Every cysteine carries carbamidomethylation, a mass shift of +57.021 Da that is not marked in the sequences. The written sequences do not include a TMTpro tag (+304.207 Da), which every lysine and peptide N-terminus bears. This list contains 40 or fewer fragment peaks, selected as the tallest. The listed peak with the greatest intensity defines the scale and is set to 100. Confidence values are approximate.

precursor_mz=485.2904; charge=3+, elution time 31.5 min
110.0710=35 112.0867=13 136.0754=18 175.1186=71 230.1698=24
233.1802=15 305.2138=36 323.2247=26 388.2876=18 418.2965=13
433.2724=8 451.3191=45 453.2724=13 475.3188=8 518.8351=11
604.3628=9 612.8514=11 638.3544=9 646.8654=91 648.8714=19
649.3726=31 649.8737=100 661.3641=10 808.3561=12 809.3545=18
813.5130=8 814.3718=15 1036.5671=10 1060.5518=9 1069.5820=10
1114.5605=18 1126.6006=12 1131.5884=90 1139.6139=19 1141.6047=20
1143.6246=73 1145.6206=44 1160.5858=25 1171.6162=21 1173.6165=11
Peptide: IGENREK (about even); IGEKNER (less likely)
Neutral mass: 1452.849 Da
Explained peaks for the leading candidate: immonium R-NH3 = 112.09; tag ion = 305.21; b1 = 418.30; y1 = 451.32; b2 = 475.32; b3 = 604.36; y6 = 1036.57

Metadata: The biological material was derived from Homo sapiens. Proteolysis was carried out with trypsin. Precursors were fragmented using HCD; instrument: Orbitrap Exploris 480.